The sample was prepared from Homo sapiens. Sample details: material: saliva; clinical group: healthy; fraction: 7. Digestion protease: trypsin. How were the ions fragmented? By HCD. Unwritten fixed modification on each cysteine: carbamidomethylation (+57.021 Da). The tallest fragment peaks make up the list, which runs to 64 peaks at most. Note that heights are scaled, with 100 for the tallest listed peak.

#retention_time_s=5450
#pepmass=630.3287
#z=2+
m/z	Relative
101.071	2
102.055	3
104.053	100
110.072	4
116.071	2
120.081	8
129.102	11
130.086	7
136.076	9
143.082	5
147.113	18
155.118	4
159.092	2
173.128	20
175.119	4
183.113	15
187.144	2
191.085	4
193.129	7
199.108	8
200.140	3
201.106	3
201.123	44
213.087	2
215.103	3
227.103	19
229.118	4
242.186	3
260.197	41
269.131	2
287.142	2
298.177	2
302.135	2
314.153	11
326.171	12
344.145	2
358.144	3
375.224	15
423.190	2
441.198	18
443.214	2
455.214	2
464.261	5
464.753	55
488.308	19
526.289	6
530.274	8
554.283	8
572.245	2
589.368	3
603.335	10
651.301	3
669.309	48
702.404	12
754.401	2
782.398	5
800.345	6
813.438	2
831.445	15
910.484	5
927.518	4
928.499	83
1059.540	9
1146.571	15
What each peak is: imm E at 102.055 | imm M at 104.053 | y1-H2O+ at 129.102 | y1-NH3+ at 130.086 | y1+ at 147.113 | a2+ at 173.128 | b2-H2O+ at 183.113 | int. PE-CO at 199.108 | b2+ at 201.123 | int. VD at 215.103 | int. PE at 227.103 | int. EV at 229.118 | y2-H2O+ at 242.186 | y2+ at 260.197 | b3-H2O+ at 314.153 | int. PEV at 326.171 | int. EVD at 344.145 | int. MPE at 358.144 | y3+ at 375.224 | int. PEVD at 441.198 | int. VDLN(deam) at 443.214 | y8++ at 464.753 | y4+ at 488.308 | y9++ at 530.274 | int. PEVDL at 554.283 | y5+ at 603.335 | int. PEVDLN(deam) at 669.309 | y6+ at 702.404 | y7-H2O+ at 813.438 | y7+ at 831.445 | y8-H2O+ at 910.484 | y8+ at 928.499 | y9+ at 1059.540 | y10+ at 1146.571
Rank 1: ISMPEVDLN(deam)LK (99%)
Formula: C55H94N12O19S
Theoretical neutral mass: 1258.6479 Da
Mass error: -4.0 ppm
Backbone bonds with an ion: 10 of 10
Organism: Homo sapiens
Order not fixed by the main ion series: none